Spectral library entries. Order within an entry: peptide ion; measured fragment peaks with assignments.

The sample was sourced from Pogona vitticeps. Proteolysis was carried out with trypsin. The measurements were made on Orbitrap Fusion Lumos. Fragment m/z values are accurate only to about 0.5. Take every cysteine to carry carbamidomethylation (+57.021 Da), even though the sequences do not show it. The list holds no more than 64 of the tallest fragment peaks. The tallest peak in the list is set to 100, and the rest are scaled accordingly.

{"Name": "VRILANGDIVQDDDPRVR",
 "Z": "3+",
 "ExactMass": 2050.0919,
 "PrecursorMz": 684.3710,
 "peaks": [[264.3,100,"y(4)^2"],[1524.8,83,"b(14)"],[839.5,24,"b(8)"],[678.6,19,"precursor-H2O^3"],[607.0,17,"y(10)^2"],[1409.8,16,"b(13)"],[869.3,15],[797.4,14],[802.3,13],[952.6,13,"b(9)"],[693.5,12],[1294.7,12,"b(12)"],[890.3,11],[753.5,11],[826.7,11],[898.8,11,"y(16)^2"],[785.8,11,"y(14)^2"],[809.6,11],[717.3,10],[735.9,10],[932.7,10],[863.6,9],[806.4,9],[764.2,9],[924.7,9],[729.8,9],[780.5,9],[720.3,9],[527.4,8,"y(4)"],[824.5,8],[664.7,8,"y(11)^2"],[1197.0,8],[642.3,8,"y(5)"],[647.5,8],[844.3,8],[983.5,8,"y(8)-NH3"],[761.6,8],[812.6,8],[667.7,8],[697.3,8],[854.5,8,"y(7)-H2O"],[660.7,8],[321.8,8,"y(5)^2"],[872.3,8],[783.6,8],[1132.7,7],[921.6,7],[938.7,7],[860.1,7],[616.4,7],[748.9,7],[747.2,7],[769.8,7],[744.5,7],[776.6,7,"y(14)-H2O^2"],[821.6,7],[644.4,7],[818.3,7],[714.6,7],[636.0,7],[1052.7,7],[657.7,7],[613.6,7],[379.2,6,"y(6)^2"]]}
Reliability: 99%

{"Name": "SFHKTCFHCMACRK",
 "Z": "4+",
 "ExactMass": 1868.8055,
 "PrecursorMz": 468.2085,
 "peaks": [[546.5,100],[207.2,38,"a(2)"],[410.0,36],[545.9,34,"y(12)^3"],[686.0,32,"y(10)^2"],[463.5,28],[503.5,24],[500.5,24],[561.3,21],[534.3,21,"y(4)"],[446.6,20],[749.7,20],[540.3,20],[367.8,18],[523.4,17,"b(8)^2 or b(12)^3"],[406.3,16],[393.4,15],[413.4,14,"y(6)^2"],[825.4,14,"y(6)"],[665.4,14,"y(5)"],[595.1,14],[555.4,13,"y(8)^2"],[589.0,13],[464.3,13],[567.2,13],[551.0,13],[481.9,12,"y(7)^2"],[581.4,12],[485.5,11],[750.5,10],[442.5,10],[392.4,10],[591.0,10],[455.0,10,"b(7)^2"],[574.8,9],[635.5,9,"y(9)^2"],[436.5,9],[494.7,9],[603.4,9,"b(9)^2"],[677.4,8],[457.2,8],[459.5,8],[571.6,8],[736.6,8],[372.3,8],[674.4,8],[486.4,8],[509.4,7],[451.9,7],[497.5,7],[402.6,7],[653.4,7],[417.9,6],[421.2,6],[451.0,6],[425.5,6],[516.3,6,"y(4)-H2O"],[530.5,6],[354.4,6],[557.7,6],[585.4,6],[537.2,5],[450.1,5],[754.5,5]]}
Reliability: 99%

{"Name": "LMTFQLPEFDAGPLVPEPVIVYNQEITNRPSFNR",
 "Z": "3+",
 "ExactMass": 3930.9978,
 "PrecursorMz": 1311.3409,
 "peaks": [[1600.1,100,"y(28)^2"],[1356.1,30,"y(24)^2"],[1137.4,28,"y(19)^2"],[1320.5,17,"y(23)^2"],[1413.5,12,"y(25)^2"],[1292.1,12,"y(22)^2"],[1656.7,11,"y(29)^2"],[1591.1,9,"y(28)-H2O^2"],[1487.1,9,"y(26)^2"],[1024.4,7,"y(17)^2"],[1186.9,4,"y(20)^2"],[1720.6,3,"y(30)^2"],[621.4,3,"b(5)"],[926.5,3],[734.5,3,"b(6)"],[603.4,3],[1550.7,2],[1711.9,2],[490.4,2],[716.5,2,"b(6)-H2O"],[1104.9,2],[1128.6,2],[1066.8,2],[1404.5,2],[377.3,2],[820.2,2],[869.6,2],[1542.8,2],[1119.4,1],[1581.9,1],[585.4,1],[1089.0,1],[1347.0,1],[1283.0,1],[346.3,1],[827.5,1],[1297.4,1],[620.4,1],[689.5,1],[1332.7,1],[489.3,1],[276.2,1],[1211.1,1],[1647.0,1],[1152.7,1],[1265.8,1]]}
Reliability: 99%

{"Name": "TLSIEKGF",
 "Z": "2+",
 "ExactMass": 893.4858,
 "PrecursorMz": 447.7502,
 "peaks": [[187.3,100,"a(2)"],[680.4,73,"y(6)"],[304.4,34],[351.3,23,"y(3)"],[240.2,22],[480.3,22,"y(4)"],[705.4,20],[215.2,19,"b(2)"],[361.0,15],[515.3,10],[258.2,10],[175.2,9],[439.1,9],[593.4,8,"y(5)"],[662.4,8,"y(6)-H2O"],[173.3,8],[330.2,8],[739.4,8],[343.1,8],[721.4,8],[201.2,7],[361.9,7],[427.4,7],[462.3,7,"y(4)-H2O"],[590.4,6],[497.4,6],[430.2,5],[458.3,5],[359.1,5],[223.1,5,"y(2)"],[174.2,4],[302.3,4,"b(3)"],[493.6,4],[548.4,4],[461.4,4],[429.3,4],[315.2,3],[793.5,3,"y(7)"],[416.7,3],[340.9,3],[388.4,3],[444.3,3],[284.3,3,"b(3)-H2O"],[353.3,3],[452.2,3],[295.7,3],[693.4,3],[397.4,3],[289.1,3],[775.5,3,"y(7)-H2O"],[615.3,3],[185.3,3],[403.5,3],[166.3,2],[369.4,2],[314.3,2],[431.1,2],[676.4,2],[690.4,2],[728.4,2],[533.4,2],[565.4,2],[687.4,2],[510.5,2]]}
Reliability: 99%

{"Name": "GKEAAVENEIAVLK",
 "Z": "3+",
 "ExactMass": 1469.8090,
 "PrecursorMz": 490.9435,
 "peaks": [[430.5,100,"y(4)"],[704.5,76],[457.4,73,"b(5)"],[556.5,72,"b(6)"],[786.5,72,"y(7)"],[543.5,71,"y(5)"],[505.6,45],[288.6,45],[672.5,40,"y(6)"],[635.6,38],[561.9,38],[260.5,37,"y(2)"],[898.5,36],[599.5,36],[251.5,34],[455.0,34],[498.8,31],[851.5,31],[915.5,30,"y(8)"],[685.5,30,"b(7)"],[265.1,29],[173.7,27],[359.6,26,"y(3)"],[428.4,25],[587.6,24],[928.5,24,"b(9)"],[769.5,23],[603.4,22],[527.4,21],[386.4,20,"b(4)"],[562.7,19],[799.4,18,"b(8)"],[670.9,18],[441.2,18],[771.6,17],[482.4,16],[423.4,16],[539.3,15],[439.4,15,"b(5)-H2O"],[377.2,15],[244.5,14],[880.5,14],[279.3,14],[226.6,14],[355.3,14],[528.5,14],[581.9,13],[568.3,13],[485.3,13,"precursor-H2O^3"],[897.5,13],[832.5,13],[532.5,13],[586.4,12],[272.7,12],[242.6,12],[284.5,12],[656.4,12],[746.5,12],[472.3,11,"y(13)^3"],[510.4,11],[643.5,11,"y(12)^2"],[186.5,11],[376.1,11],[201.5,11]]}
Reliability: 99%